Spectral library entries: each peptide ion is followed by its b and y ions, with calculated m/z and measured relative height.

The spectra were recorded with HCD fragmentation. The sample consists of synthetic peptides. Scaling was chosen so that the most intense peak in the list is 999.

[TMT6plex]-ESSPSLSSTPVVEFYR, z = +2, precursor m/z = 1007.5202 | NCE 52
```
{175.119, 659} y1
{338.182, 120} y2
{359.213, 999} b1
{446.245, 500} b2
{485.251, 130} y3
{533.277, 519} b3
{614.293, 10} y4
{630.330, 20} b4
{713.362, 10} y5
{717.362, 320} b5
{812.430, 20} y6
{830.446, 60} b6
{909.483, 30} y7
{917.478, 30} b7
```

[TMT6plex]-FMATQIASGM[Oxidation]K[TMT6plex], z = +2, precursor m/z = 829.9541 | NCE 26
```
{376.276, 333} y1
{377.239, 999} b1
{508.279, 666} b2
{579.316, 666} b3
{580.333, 333} y3
{667.365, 666} y4
{680.364, 333} b4
{738.402, 999} y5
{808.422, 999} b5
{851.486, 333} y6
{921.507, 999} b6
{992.544, 666} b7
{1080.592, 666} y8
{1151.629, 333} y9
{1282.670, 333} y10
```

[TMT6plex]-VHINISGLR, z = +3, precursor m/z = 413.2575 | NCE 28
```
{175.119, 90} y1
{233.652, 270} b2(2+)
{288.203, 10} y2
{290.194, 110} b3(2+)
{329.239, 250} b1
{345.224, 140} y3
{347.216, 649} b4(2+)
{386.737, 10} y7(2+)
{403.758, 50} b5(2+)
{432.257, 549} y4
{447.274, 20} b6(2+)
{455.267, 10} y8(2+)
{466.298, 999} b2
{475.785, 10} b7(2+)
{545.341, 240} y5
{579.382, 50} b3
{659.383, 340} y6
{693.424, 40} b4
{772.468, 20} y7
```

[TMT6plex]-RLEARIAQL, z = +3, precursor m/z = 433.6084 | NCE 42
```
{132.102, 999} y1
{193.639, 687} b1(2+)
{260.160, 125} y2
{314.703, 687} b3(2+)
{350.221, 375} b4(2+)
{386.271, 187} b1
{428.272, 937} b5(2+)
{484.814, 375} b6(2+)
{520.332, 875} b7(2+)
{584.362, 62} b8(2+)
{600.383, 125} y5
{628.398, 125} b3
{671.420, 187} y6
{699.435, 250} b4
{800.462, 250} y7
{913.547, 125} y8
```

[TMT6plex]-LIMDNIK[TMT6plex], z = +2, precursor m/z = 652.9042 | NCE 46
```
{343.254, 999} b1
{376.276, 450} y1
{456.338, 370} b2
{489.360, 140} y2
{587.379, 110} b3
{603.403, 190} y3
{702.406, 430} b4
{718.430, 80} y4
{816.449, 160} b5
{849.470, 70} y5
{929.533, 20} b6
{962.554, 40} y6
```

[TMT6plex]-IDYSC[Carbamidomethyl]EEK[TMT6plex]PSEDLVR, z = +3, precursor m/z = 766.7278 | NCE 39
```
{175.119, 999} y1
{343.254, 310} b1
{387.271, 869} y3
{458.281, 709} b2
{502.298, 160} y4
{586.845, 190} y8(2+)
{621.345, 130} b3
{651.367, 90} y9(2+)
{708.377, 210} b4
{718.373, 80} y6
{742.379, 320} b8(2+)
{815.426, 480} y7
{868.407, 100} b5
{920.951, 250} y13(2+)
{956.456, 609} b12(2+)
{978.465, 140} y14(2+)
{997.450, 90} b6
{1062.532, 110} b14(2+)
{1126.492, 110} b7
```

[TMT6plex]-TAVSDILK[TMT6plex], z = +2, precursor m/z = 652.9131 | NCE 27
```
{331.218, 360} b1
{376.276, 519} y1
{402.255, 320} b2
{489.360, 260} y2
{501.323, 519} b3
{588.355, 130} b4
{602.444, 999} y3
{703.382, 989} b5
{717.471, 130} y4
{804.503, 410} y5
{816.466, 170} b6
{903.571, 190} y6
{929.551, 210} b7
{974.608, 190} y7
```

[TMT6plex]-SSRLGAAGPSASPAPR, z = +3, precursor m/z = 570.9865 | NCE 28
```
{175.119, 320} y1
{220.634, 40} y4(2+)
{264.150, 20} y5(2+)
{272.172, 150} y2
{280.671, 220} b3(2+)
{317.202, 30} b1
{337.213, 20} b4(2+)
{343.209, 60} y3
{365.724, 50} b5(2+)
{391.711, 260} y8(2+)
{401.243, 80} b6(2+)
{404.234, 30} b2
{420.222, 50} y9(2+)
{436.761, 110} b7(2+)
{440.262, 410} y4
{465.272, 220} b8(2+)
{513.798, 60} b9(2+)
{527.294, 300} y5
{557.314, 340} b10(2+)
{560.335, 10} b3
{592.833, 400} b11(2+)
{598.331, 270} y6
{636.349, 999} b12(2+)
{654.363, 70} y14(2+)
{684.875, 120} b13(2+)
{685.363, 380} y7
{697.879, 60} y15(2+)
{720.394, 899} b14(2+)
{768.920, 110} b15(2+)
{782.416, 330} y8
{801.478, 20} b6
{839.437, 350} y9
{872.515, 40} b7
{910.474, 160} y10
{929.537, 70} b8
{981.511, 40} y11
{1038.533, 100} y12
{1113.621, 10} b10
{1151.617, 80} y13
{1184.658, 20} b11
{1271.691, 50} b12
```

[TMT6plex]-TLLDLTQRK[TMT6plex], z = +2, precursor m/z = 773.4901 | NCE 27
```
{331.218, 460} b1
{376.276, 999} y1
{437.787, 669} y5(2+)
{444.302, 380} b2
{495.301, 70} y6(2+)
{532.377, 30} y2
{557.386, 220} b3
{585.856, 140} b8(2+)
{608.385, 30} y8(2+)
{660.435, 80} y3
{672.413, 979} b4
{761.483, 140} y4
{785.497, 130} b5
{874.567, 999} y5
{886.545, 100} b6
{989.594, 240} y6
{1014.603, 70} b7
{1102.678, 280} y7
{1170.704, 150} b8
{1215.762, 260} y8
```

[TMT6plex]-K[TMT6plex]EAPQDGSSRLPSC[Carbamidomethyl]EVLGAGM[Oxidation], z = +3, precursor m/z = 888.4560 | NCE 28
```
{166.053, 494} y1
{223.075, 999} y2
{294.112, 268} y3
{294.218, 21} b1(2+)
{351.133, 569} y4
{358.739, 129} b2(2+)
{394.258, 193} b3(2+)
{442.784, 21} b4(2+)
{464.217, 387} y5
{506.813, 75} b5(2+)
{563.286, 43} y6
{564.327, 676} b6(2+)
{587.428, 43} b1
{592.837, 43} b7(2+)
{636.353, 32} b8(2+)
{679.869, 21} b9(2+)
{716.471, 43} b2
{757.920, 150} b10(2+)
{787.508, 97} b3
{862.988, 21} b12(2+)
{906.504, 54} b13(2+)
{938.930, 21} y18(2+)
{974.449, 11} y19(2+)
{986.520, 32} b14(2+)
{1036.444, 43} y10
{1051.041, 408} b15(2+)
{1100.575, 709} b16(2+)
{1127.646, 129} b6
{1157.117, 805} b17(2+)
{1185.628, 365} b18(2+)
{1221.147, 440} b19(2+)
{1249.657, 193} b20(2+)
{1392.661, 11} y13
{1536.714, 43} y15
```

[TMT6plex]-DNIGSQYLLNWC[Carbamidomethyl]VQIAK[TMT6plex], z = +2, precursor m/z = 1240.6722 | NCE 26
```
{345.197, 509} b1
{376.276, 969} y1
{447.313, 949} y2
{459.240, 420} b2
{560.397, 509} y3
{572.324, 589} b3
{629.346, 330} b4
{688.456, 689} y4
{716.378, 300} b5
{787.524, 380} y5
{844.436, 629} b6
{947.555, 619} y6
{1007.500, 709} b7
{1120.584, 999} b8
{1133.634, 579} y7
{1233.668, 829} b9
{1247.677, 859} y8
{1347.711, 639} b10
{1360.761, 589} y9
{1473.845, 290} y10
{1533.790, 280} b11
{1636.908, 200} y11
{1693.821, 110} b12
{1764.967, 90} y12
{1792.889, 130} b13
{1851.999, 80} y13
{1909.020, 180} y14
{1920.948, 110} b14
```

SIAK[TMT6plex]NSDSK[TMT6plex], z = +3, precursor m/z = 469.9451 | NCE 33
```
{201.123, 370} b2
{272.160, 60} b3
{315.213, 60} b4(2+)
{376.276, 350} y1
{463.308, 629} y2
{568.837, 569} y6(2+)
{578.335, 569} y3
{604.356, 999} y7(2+)
{629.418, 130} b4
{665.367, 350} y4
{779.410, 260} y5
```

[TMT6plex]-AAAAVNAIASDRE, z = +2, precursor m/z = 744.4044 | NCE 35
```
{301.207, 609} b1
{304.162, 999} y2
{372.244, 569} b2
{419.188, 40} y3
{443.282, 460} b3
{506.221, 90} y4
{514.319, 619} b4
{577.258, 130} y5
{613.387, 400} b5
{670.878, 250} b12(2+)
{690.342, 70} y6
{727.430, 320} b6
{761.379, 90} y7
{798.467, 470} b7
{875.422, 160} y8
{911.551, 220} b8
{974.490, 130} y9
{982.588, 110} b9
{1045.527, 170} y10
{1069.620, 20} b10
{1116.564, 180} y11
{1184.647, 100} b11
{1187.601, 240} y12
```